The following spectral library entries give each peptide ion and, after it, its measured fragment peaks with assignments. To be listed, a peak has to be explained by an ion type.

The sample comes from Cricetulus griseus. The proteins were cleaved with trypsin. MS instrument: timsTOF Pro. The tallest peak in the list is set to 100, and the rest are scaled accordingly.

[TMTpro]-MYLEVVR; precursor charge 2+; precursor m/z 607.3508
(136.077, 100) = imm. Y; (158.090, 12) = y1-NH3; (243.136, 3) = y4-NH3^2+; (373.252, 9) = y3; (436.254, 6) = b1; (599.317, 19) = b2; (615.381, 8) = y5; (684.403, 3) = a3; (712.400, 17) = b3; (778.451, 5) = y6
(841.444, 15) = b4
Confidence in the match: 0.98

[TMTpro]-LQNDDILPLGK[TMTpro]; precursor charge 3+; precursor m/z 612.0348
(390.303, 10) = a1; (418.297, 29) = b1; (451.320, 5) = y1; (508.341, 35) = y2; (518.360, 3) = a2; (546.352, 22) = b2; (621.426, 32) = y3; (660.391, 2) = b3; (718.475, 64) = y4; (775.426, 11) = b4
(873.428, 8) = b5-NH3; (890.453, 100) = b5; (1003.531, 11) = b6
Confidence in the match: 0.99